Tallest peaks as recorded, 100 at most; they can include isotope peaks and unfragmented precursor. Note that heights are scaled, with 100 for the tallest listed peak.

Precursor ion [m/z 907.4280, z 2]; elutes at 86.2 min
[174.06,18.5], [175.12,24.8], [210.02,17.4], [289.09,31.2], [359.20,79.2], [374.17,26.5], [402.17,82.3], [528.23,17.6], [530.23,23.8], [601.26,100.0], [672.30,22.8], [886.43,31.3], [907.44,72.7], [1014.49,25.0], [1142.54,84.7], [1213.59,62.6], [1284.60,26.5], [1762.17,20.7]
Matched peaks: 175.12 -> y1 | 359.20 -> y3 | 886.43 -> y9 | 1014.49 -> y10 | 1142.54 -> y12 | 1213.59 -> y13 | 174.06 -> b1 | 289.09 -> b2 | 402.17 -> b3 | 530.23 -> b4 | 601.26 -> b5 | 672.30 -> b6 | 374.17 -> a3
Match: [+42.0106]-MDLQAAGAQAQGAAEPSR
Confidence in the match: near certain
Mods: acetylation on the N-terminus
Molecular formula: C73H120N24O28S
Precursor mass error: -0.6 ppm
Cleavages seen: 10 of 17
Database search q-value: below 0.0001
Organism: Homo sapiens
Measured neutral mass: 1812.841 Da
Stretches of unproven order: G7-A8, A10-E15, P16-S17

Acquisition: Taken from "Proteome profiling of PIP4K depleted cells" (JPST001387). Sample species: Homo sapiens. Experimental condition: strain: U2OS; material: cells. Enzyme: trypsin. The instrument used was Q Exactive.